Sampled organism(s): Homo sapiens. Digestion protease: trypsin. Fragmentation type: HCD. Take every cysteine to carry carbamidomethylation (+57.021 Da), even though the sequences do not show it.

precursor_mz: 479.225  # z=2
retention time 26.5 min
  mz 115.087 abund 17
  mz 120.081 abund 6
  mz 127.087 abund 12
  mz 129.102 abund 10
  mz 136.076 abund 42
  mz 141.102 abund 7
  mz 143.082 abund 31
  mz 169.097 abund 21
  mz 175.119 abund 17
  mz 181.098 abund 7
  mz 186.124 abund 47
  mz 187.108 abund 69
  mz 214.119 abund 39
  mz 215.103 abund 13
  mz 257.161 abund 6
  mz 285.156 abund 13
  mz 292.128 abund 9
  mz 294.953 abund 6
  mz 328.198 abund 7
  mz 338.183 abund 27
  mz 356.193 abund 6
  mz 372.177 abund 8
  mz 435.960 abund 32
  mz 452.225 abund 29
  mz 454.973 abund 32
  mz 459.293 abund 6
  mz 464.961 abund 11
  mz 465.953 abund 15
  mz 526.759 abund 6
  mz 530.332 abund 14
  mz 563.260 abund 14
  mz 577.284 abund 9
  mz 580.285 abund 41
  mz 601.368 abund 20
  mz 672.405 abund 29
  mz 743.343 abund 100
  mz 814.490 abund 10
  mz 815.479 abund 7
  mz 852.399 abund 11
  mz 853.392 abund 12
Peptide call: N[+0.9840]VYQNYR
Conf.: 0.99
Calculated mass: 956.4352 Da; Matched intensity: 45%; Species: Homo sapiens; Neutral mass: 956.435 Da; Residues the ladder does not order: N1-V2
Annotation:
* 743.343 = y5+
* 187.108 = a2+
* 136.076 = immonium Y
* 580.285 = y4+
* 452.225 = y3+
* 338.183 = y2+
* 175.119 = y1+
* 563.260 = y4-NH3+
* 215.103 = b2+
* 292.128 = int YQ
* 372.177 = y5++